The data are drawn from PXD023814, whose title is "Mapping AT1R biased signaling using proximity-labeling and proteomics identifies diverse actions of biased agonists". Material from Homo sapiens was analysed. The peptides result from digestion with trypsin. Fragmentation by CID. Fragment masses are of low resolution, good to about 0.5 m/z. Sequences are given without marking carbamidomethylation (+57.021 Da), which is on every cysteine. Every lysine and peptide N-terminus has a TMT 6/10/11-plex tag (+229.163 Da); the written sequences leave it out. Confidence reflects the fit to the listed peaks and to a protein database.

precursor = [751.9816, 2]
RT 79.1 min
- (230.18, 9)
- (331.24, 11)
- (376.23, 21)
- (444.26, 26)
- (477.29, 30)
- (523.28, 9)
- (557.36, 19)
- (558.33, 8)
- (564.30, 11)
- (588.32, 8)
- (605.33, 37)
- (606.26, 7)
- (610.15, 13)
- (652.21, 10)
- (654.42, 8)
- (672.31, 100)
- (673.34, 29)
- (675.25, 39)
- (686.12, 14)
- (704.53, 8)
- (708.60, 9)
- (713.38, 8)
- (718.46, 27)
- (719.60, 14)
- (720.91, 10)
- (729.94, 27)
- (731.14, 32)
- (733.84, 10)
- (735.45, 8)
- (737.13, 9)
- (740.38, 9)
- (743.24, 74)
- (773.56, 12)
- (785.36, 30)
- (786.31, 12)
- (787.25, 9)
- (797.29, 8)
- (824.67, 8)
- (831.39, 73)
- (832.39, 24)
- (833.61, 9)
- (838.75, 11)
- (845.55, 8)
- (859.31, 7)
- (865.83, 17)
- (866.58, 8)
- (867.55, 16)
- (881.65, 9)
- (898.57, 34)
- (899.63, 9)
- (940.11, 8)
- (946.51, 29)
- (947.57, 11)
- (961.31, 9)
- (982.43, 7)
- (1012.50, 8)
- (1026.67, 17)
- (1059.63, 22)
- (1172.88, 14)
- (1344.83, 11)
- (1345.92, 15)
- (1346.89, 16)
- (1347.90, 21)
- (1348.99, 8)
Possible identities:
1. TLLDLIQTK (99%)
Molecular formula: C63[13C]8H125N13[15N]2O19
Theoretical neutral mass: 1501.9485 Da
Precursor error: +0.1 ppm
Share of listed intensity explained: 59%
Cleavage: one end was not made by the enzyme
Order not shown by the fragments: none
Marked peaks: 331.24 (b1), 376.23 (y1), 444.26 (b2), 477.29 (y2), 557.36 (b3), 558.33 (b3 M+1), 588.32 (y3-17), 605.33 (y3), 606.26 (y3 M+1), 654.42 (b4-18), 672.31 (b4), 673.34 (b4 M+1), 718.46 (y4), 719.60 (y4 M+1), 743.24 (prec-18(2+)), 785.36 (b5), 786.31 (b5 M+1), 831.39 (y5), 832.39 (y5 M+1), 898.57 (b6), 899.63 (b6 M+1), 946.51 (y6), 947.57 (y6 M+1), 1026.67 (b7), 1059.63 (y7)